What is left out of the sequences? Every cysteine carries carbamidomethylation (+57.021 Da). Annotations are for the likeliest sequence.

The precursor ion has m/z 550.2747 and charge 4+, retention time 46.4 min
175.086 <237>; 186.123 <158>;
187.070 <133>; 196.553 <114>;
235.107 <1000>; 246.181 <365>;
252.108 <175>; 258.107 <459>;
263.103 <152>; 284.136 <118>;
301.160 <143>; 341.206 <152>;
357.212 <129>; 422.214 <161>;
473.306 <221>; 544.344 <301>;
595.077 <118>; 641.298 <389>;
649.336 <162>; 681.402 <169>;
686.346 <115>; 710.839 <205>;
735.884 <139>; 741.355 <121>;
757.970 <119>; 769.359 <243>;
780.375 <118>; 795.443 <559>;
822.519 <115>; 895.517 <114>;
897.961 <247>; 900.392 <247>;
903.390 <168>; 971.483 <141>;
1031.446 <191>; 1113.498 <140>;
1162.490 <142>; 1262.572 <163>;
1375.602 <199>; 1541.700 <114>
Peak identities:
- 795.443: y7
- 258.107: b3
- 246.181: y2
- 544.344: y5
- 473.306: y4
- 681.402: y6
- 422.214: int(VNHA)
- 341.206: y6^2
- 301.160: int(SGR)
- 357.212: y3-NH3
Peptide call: AADFSGRPQDQMVNHAVQVK - 0.90
PTMs: none
Formula: C93H148N30O30S
Theoretical neutral mass: 2197.0698 Da
Precursor error: -0.1 ppm
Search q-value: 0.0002
Neutral mass: 2197.070 Da
Order not fixed by the main ion series: A1-D3, F4-V13, V17-Q18, V19-K20

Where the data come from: Sample origin: Sparus aurata. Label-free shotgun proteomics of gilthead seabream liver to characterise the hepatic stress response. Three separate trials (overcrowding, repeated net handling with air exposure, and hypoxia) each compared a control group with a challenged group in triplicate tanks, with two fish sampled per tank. Experimental condition: material: liver; trial: hypoxia; time: 48 h. Digestion of the proteins employed trypsin. MS/MS acquired on Q Exactive.